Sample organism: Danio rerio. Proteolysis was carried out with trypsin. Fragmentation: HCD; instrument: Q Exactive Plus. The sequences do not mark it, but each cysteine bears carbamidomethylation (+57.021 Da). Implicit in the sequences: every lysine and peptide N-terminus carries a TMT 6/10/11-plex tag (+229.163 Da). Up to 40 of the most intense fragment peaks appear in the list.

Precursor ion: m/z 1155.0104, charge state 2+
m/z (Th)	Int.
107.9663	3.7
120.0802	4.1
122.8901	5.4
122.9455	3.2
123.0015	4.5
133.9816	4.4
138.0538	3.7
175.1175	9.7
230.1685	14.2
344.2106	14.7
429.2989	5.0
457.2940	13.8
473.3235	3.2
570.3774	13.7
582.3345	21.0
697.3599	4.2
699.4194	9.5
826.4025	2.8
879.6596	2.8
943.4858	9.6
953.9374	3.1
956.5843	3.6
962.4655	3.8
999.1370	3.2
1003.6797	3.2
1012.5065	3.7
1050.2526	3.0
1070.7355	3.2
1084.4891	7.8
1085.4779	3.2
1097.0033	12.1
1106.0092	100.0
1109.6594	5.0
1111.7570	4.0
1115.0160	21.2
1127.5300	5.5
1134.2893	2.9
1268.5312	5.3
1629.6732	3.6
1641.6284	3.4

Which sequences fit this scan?
NLLEEDS[+79.9663]DEEEDFFLR - near certain, 99%

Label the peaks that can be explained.
120.0802: F immonium | 175.1175: y1 | 230.1685: cleaved tag | 344.2106: b1 | 429.2989: a2 | 457.2940: b2 | 570.3774: b3 | 582.3345: y4 | 697.3599: y5 | 699.4194: b4 | 826.4025: y6 | 943.4858: b6 | 1012.5065: b7-H3PO4 | 1084.4891: y8 | 1106.0092: prec-H3PO4(2+) | 1127.5300: b8-H3PO4 | 1268.5312: y10-H3PO4 | 1629.6732: b12-H3PO4 | 1641.6284: y13-H3PO4

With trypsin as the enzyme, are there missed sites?
No, none.